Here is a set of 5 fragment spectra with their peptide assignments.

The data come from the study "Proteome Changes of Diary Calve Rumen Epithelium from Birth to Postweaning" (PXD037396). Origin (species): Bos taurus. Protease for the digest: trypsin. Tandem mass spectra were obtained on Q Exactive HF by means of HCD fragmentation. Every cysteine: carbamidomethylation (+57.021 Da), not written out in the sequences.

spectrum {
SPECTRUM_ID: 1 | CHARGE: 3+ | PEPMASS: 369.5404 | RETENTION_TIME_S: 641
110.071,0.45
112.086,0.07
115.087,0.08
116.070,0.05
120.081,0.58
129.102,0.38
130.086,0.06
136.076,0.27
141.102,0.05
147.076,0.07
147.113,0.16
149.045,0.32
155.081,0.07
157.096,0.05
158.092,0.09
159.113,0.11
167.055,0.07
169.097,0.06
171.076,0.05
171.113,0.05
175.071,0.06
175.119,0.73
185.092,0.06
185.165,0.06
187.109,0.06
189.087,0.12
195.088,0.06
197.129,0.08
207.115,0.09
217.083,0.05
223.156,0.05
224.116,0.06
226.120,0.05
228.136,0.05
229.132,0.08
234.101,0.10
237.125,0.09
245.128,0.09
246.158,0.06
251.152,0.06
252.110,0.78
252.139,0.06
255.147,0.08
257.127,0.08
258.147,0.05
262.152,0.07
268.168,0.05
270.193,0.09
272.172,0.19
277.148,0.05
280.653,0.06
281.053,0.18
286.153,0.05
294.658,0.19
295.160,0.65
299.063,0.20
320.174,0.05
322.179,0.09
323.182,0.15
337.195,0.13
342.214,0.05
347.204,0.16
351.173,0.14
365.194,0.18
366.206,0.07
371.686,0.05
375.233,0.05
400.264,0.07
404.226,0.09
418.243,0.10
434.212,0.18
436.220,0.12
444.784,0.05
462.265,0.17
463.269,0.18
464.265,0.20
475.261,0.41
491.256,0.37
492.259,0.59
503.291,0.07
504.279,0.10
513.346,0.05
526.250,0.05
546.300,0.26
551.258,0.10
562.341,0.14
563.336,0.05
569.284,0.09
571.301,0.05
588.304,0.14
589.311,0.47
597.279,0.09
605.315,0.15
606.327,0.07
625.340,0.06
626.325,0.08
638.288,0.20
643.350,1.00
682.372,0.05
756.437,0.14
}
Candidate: VGGHLPAGATAR (very strong)
Matched peaks: 643.350 [y7], 252.110 [GGH internal], 175.119 [y1], 110.071 [immonium H], 475.261 [y5], 129.102 [a2], 546.300 [y6], 464.265 [b5], 365.194 [GGHL internal], 347.204 [y3], 323.182 [a4], 756.437 [y8], 351.173 [b4], 504.279 [y11^2], 418.243 [y4], 322.179 [y7^2], 158.092 [y1-NH3], 626.325 [y7-NH3], 229.132 [y2-NH3], 112.086 [immonium R-NH3], 625.340 [y7-H2O], 246.158 [y2], 226.120 [PAG internal], 157.096 [b2]

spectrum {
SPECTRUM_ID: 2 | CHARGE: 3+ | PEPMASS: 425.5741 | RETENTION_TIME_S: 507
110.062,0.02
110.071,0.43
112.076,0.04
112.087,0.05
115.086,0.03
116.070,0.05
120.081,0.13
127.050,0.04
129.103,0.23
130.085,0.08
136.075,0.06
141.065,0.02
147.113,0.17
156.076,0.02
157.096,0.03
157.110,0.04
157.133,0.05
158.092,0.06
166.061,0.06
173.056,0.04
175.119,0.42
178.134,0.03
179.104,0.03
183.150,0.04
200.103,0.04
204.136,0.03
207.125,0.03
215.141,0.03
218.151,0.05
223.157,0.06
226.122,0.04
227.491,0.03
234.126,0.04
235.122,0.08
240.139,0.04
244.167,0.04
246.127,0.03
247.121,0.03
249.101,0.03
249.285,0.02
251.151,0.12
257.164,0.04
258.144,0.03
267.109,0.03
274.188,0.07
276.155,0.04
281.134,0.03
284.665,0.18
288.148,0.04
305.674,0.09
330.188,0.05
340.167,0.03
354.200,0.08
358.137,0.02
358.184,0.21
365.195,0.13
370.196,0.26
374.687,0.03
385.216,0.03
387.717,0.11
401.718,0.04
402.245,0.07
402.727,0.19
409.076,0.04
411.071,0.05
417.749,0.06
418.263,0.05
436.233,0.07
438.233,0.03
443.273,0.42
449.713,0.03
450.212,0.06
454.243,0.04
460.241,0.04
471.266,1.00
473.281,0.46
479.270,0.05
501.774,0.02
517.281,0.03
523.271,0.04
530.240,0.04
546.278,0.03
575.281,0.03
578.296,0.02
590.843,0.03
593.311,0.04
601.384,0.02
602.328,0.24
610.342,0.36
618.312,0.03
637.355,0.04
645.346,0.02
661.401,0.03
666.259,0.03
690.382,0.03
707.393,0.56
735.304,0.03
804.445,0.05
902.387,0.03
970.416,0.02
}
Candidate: RGGSLPPHAQVR (very strong)
Matched peaks: 471.266 [b5], 707.393 [y6], 473.281 [y4], 110.071 [immonium H], 175.119 [y1], 443.273 [a5], 610.342 [y5], 358.184 [b4], 402.727 [y7^2], 284.665 [b6^2], 305.674 [y5^2], 354.200 [y6^2], 274.188 [y2], 402.245 [y3], 158.092 [y1-NH3], 112.087 [immonium R-NH3], 804.445 [y7], 330.188 [a4], 593.311 [y5-NH3], 157.110 [y1-H2O], 401.718 [b8^2], 454.243 [b5-NH3], 200.103 [AQ internal], 258.144 [GSL internal], 385.216 [y3-NH3]

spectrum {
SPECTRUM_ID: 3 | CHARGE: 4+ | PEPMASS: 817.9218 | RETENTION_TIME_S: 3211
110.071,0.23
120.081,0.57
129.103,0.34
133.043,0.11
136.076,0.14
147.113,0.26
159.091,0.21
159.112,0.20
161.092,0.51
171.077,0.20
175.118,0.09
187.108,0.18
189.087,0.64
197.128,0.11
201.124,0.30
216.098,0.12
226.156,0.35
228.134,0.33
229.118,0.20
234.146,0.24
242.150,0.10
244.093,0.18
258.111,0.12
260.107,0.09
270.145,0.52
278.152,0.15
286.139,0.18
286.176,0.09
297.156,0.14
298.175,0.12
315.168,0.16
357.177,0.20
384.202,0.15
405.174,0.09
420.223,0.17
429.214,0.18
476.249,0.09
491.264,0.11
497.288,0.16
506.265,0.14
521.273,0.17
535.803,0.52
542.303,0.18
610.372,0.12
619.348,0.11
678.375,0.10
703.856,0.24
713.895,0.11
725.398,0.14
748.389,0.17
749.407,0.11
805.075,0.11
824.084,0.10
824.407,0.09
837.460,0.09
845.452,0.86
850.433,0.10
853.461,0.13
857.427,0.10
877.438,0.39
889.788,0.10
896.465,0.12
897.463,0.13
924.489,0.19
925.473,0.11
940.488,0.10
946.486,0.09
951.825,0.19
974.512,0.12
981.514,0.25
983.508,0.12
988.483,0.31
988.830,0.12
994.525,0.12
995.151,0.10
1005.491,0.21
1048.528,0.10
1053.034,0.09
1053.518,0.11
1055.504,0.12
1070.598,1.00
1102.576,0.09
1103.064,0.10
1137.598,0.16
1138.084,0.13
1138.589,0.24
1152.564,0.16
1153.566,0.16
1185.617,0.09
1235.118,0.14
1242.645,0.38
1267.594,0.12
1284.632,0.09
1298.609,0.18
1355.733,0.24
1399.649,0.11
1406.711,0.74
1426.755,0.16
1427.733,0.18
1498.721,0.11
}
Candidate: TSVQSVVVGHAVEFECLALGDPKPQVTWSK (very strong)
Matched peaks: 1070.598 [y9], 845.452 [y7], 189.087 [b2], 120.081 [immonium F], 270.145 [b3-H2O], 535.803 [y9^2], 161.092 [a2], 1242.645 [y11], 226.156 [PK internal], 129.103 [y1-H2O], 228.134 [VQ internal], 988.483 [y17^2], 201.124 [VT internal], 147.113 [y1], 234.146 [y2], 1138.589 [y20^2 isotope], 1355.733 [y12], 110.071 [immonium H], 159.091 [immonium W], 1005.491 [b19-NH3^2], 171.077 [b2-H2O], 229.118 [VE internal], 357.177 [ALGD internal], 159.112 [SV-CO internal], 951.825 [y26^3], 187.108 [SV internal], 286.139 [LGD internal], 748.389 [y6], 521.273 [y4], 420.223 [y3], 1426.755 [y13], 315.168 [SVQ internal], 297.156 [SVQ-H2O internal], 1235.118 [y22^2], 1138.084 [y20^2], 216.098 [QS internal], 994.525 [b10], 713.895 [y13^2], 133.043 [immonium C(cam)], 242.150 [ALG internal], 889.788 [y24^3], 678.375 [y12^2], 1048.528 [b11-NH3], 850.433 [y15^2], 1102.576 [y19^2], 1053.034 [y18^2], 1185.617 [y10], 1284.632 [y23^2], 286.176 [SVV internal]
Probable second peptide in the scan: FVHLLDQSDQDFQEELDLMK [z=3] - 278.152 [y2], 384.202 [b3], 497.288 [b4], 506.265 [y4], 610.372 [b5], 619.348 [y5], 725.398 [b6], 853.461 [b7], 877.438 [y7], 940.488 [b8], 1152.564 [y9], 1267.594 [y10], 1298.609 [b11]

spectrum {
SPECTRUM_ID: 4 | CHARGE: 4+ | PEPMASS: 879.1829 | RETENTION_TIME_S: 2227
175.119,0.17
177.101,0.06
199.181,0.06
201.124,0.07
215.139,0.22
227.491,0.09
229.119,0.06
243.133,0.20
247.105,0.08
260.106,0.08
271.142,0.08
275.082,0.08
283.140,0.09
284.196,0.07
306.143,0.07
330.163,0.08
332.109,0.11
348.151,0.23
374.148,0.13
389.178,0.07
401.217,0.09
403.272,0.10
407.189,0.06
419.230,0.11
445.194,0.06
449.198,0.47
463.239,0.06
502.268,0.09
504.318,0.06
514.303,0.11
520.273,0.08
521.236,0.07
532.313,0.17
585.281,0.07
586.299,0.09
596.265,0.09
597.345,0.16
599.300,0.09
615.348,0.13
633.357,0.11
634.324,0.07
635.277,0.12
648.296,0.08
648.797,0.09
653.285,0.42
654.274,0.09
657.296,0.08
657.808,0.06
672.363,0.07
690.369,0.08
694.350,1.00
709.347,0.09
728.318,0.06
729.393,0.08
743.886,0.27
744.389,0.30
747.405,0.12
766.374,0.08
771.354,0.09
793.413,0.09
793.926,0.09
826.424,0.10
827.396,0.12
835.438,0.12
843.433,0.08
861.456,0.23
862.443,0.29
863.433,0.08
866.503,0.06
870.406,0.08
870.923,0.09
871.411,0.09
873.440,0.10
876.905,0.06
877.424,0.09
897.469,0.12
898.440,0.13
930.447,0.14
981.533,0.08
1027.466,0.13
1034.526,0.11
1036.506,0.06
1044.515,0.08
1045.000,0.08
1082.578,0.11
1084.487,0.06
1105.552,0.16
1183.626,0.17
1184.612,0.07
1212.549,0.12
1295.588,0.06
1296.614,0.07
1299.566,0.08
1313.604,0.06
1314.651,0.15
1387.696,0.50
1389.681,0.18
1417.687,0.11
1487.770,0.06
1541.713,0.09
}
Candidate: IESSSSHVAEGQTLDLNCVVPGQAHAQVTWHR (very strong)
Matched peaks: 694.350 [y12^2], 1387.696 [y12], 744.389 [y13^2 isotope], 743.886 [y13^2], 215.139 [a2], 243.133 [b2], 175.119 [y1], 1105.552 [y9], 930.447 [y16^2], 898.440 [b9], 1027.466 [b10], 374.148 [NCV internal], 897.469 [y7], 1212.549 [b12], 827.396 [b8], 1034.526 [y8], 873.440 [y15^2], 826.424 [y6], 793.413 [y14^2], 599.300 [y4], 648.797 [b13-NH3^2], 1541.713 [b15], 771.354 [b15^2], 283.140 [PGQ internal], 648.296 [b13-H2O^2], 657.296 [b13^2], 1044.515 [y18^2], 330.163 [b3], 728.318 [b7], 463.239 [y12^3], 1313.604 [b13], 1295.588 [b13-H2O], 1084.487 [b11]

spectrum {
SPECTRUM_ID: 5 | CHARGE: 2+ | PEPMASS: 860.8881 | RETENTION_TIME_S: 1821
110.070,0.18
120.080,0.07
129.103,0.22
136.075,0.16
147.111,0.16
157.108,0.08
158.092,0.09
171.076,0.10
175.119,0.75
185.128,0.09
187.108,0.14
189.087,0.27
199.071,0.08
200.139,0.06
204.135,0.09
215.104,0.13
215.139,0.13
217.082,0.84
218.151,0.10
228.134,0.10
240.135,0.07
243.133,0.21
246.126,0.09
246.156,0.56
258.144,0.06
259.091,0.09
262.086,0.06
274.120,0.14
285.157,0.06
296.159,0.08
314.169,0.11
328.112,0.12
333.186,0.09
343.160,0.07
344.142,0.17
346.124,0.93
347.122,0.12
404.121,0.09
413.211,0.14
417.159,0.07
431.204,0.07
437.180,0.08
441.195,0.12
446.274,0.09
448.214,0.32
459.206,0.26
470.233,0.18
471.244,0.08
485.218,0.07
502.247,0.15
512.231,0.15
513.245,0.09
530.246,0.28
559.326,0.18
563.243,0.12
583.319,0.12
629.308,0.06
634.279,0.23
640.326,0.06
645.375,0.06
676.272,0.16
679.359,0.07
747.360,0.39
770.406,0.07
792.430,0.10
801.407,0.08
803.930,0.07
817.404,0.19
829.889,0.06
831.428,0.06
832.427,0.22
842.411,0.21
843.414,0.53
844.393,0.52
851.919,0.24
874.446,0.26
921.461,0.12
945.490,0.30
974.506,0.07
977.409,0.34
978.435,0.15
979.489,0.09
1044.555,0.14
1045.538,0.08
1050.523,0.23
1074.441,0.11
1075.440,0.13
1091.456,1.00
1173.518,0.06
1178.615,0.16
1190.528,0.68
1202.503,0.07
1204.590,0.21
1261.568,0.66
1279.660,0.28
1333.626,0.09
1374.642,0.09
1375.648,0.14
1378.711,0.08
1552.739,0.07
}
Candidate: SEELAVNDDLADSDAR picked at isotope +1 (strong)
Matched peaks: 1091.456 [y10], 346.124 [b3], 217.082 [b2], 175.119 [y1], 1190.528 [y11], 1261.568 [y12], 246.156 [y2], 747.360 [y7], 977.409 [y9], 448.214 [y4], 530.246 [b5], 189.087 [a2], 459.206 [b4], 634.279 [y6], 243.133 [EL internal], 344.142 [DDL internal], 512.231 [b5-H2O], 502.247 [a5], 1375.648 [y13 isotope], 215.139 [EL-CO internal], 1075.440 [y10-NH3 isotope], 563.243 [y5], 441.195 [b4-H2O], 328.112 [b3-H2O], 314.169 [ELA internal], 1074.441 [y10-NH3], 185.128 [LA internal], 1374.642 [y13], 259.091 [EE internal], 158.092 [y1-NH3], 199.071 [b2-H2O], 296.159 [ELA-H2O internal], 157.108 [y1-H2O], 285.157 [AVN internal], 629.308 [b6]
Probable second peptide in the scan: LCNECVAGSFHLSAR [z=2] - 274.120 [b2], 333.186 [y3], 446.274 [y4], 874.446 [y8], 945.490 [y9], 1044.555 [y10], 1204.590 [y11], 1333.626 [y12]